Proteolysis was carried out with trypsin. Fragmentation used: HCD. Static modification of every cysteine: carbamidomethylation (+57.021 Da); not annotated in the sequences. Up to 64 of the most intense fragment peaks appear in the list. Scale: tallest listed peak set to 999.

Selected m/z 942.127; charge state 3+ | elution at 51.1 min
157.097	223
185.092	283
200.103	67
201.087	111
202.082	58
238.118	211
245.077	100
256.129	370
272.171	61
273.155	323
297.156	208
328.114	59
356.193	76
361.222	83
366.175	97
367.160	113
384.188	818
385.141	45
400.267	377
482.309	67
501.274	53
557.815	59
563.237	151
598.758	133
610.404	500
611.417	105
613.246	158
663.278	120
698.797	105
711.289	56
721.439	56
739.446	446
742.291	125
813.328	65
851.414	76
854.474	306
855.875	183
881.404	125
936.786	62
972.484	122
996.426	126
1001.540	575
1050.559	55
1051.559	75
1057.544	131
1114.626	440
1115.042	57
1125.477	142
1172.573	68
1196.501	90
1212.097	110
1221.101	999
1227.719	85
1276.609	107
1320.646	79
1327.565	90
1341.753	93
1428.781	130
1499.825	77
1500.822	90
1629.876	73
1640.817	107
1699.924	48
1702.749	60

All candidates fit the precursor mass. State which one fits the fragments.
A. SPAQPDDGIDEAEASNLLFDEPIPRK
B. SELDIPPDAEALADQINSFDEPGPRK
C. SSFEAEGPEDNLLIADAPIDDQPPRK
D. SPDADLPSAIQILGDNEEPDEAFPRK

Candidate A. Series b and y, matched ions: 26 for A, 1 for B, 1 for C and 3 for D.

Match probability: 95%
Matched peaks: 157.097 [a2]; 185.092 [b2]; 200.103 [internal AQ]; 201.087 [internal EA]; 202.082 [internal SN]; 238.118 [b3-H2O]; 245.077 [internal DE]; 256.129 [b3]; 297.156 [internal PAQ]; 328.114 [internal PDD]; 356.193 [a4]; 361.222 [y6-H2O 2+]; 366.175 [b4-H2O]; 367.160 [b4-NH3]; 384.188 [b4]; 400.267 [y3]; 501.274 [y8 2+]; 557.815 [y9 2+]; 610.404 [y5]; 613.246 [internal PDDGID]; 711.289 [b7]; 721.439 [y6-H2O]; 739.446 [y6]; 854.474 [y7]; 881.404 [b9]; 972.484 [y17 2+]; 996.426 [b10]; 1001.540 [y8]; 1057.544 [y19 2+]; 1114.626 [y9]; 1115.042 [y20 2+]; 1125.477 [b11]; 1172.573 [y21 2+]; 1196.501 [b12]; 1212.097 [y22-H2O 2+]; 1221.101 [y22 2+]; 1227.719 [y10]; 1276.609 [y23-NH3 2+]; 1320.646 [y24 2+]; 1341.753 [y11]; 1428.781 [y12]; 1499.825 [y13]; 1500.822 [y13 iso1]